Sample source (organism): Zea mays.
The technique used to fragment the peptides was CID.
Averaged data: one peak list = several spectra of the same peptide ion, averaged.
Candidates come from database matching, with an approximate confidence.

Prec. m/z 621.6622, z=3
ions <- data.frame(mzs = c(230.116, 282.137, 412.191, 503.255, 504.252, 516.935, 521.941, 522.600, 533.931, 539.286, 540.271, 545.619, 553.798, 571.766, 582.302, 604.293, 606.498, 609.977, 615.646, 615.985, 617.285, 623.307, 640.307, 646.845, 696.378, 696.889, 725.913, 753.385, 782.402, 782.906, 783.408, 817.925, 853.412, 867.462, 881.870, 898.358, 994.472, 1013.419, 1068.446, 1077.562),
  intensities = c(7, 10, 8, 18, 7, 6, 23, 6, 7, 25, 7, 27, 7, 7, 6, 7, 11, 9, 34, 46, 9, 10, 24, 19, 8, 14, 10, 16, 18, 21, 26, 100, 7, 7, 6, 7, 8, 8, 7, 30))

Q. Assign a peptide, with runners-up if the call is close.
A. EVAN(deam)GVSKPQVIHGPSSR - confident

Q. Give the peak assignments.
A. b3-H2O+ at 282.137, y5+ at 503.255, y5+ iso1 at 504.252, y15+++ at 521.941, y10++ at 539.286, y16+++ at 545.619, parent-H2O+++ at 615.646, parent-NH3+++ at 615.985, y6+ at 640.307, y12++ at 646.845, y13++ at 696.378, y7+ at 753.385, y15++ at 782.402, y15++ iso1 at 782.906, y15++ iso2 at 783.408, y16++ at 817.925, y17++ at 867.462, b10-NH3+ at 994.472, y10+ at 1077.562